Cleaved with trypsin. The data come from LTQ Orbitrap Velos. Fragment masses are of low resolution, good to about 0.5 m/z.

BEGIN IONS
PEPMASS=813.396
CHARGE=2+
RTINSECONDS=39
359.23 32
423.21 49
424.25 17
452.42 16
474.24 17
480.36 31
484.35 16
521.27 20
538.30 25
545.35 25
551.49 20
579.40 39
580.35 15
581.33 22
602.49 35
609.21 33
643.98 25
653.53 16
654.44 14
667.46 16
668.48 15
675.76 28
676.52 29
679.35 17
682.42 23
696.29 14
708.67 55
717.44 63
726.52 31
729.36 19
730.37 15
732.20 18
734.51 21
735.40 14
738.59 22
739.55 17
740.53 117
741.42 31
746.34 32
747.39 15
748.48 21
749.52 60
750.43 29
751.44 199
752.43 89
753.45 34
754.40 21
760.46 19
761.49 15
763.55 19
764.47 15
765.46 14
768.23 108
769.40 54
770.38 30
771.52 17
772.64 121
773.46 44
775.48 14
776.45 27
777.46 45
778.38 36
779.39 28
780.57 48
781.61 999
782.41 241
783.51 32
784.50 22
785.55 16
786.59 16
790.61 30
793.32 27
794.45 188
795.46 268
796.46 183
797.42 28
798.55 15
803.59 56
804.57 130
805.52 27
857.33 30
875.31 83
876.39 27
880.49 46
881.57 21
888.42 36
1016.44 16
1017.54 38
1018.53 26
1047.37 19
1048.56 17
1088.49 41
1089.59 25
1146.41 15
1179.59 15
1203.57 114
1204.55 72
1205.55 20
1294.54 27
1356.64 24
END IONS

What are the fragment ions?
423.21	y3
538.30	y4
609.21	y5
746.34	y6
875.31	y7
1356.64	y12
480.36	b4
579.40	b5
751.44	b7
880.49	b8
1017.54	b9
1088.49	b10
1203.57	b11
740.53	b13^2
857.33	y7-H2O
804.57	parent-H2O^2
424.25	y3+i
580.35	b5+i
747.39	y6+i
752.43	b7+i
876.39	y7+i
881.57	b8+i
1018.53	b9+i
1089.59	b10+i
1204.55	b11+i

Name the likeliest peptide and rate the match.
RIPIVGDEHADM(+15.99)EK - 0.99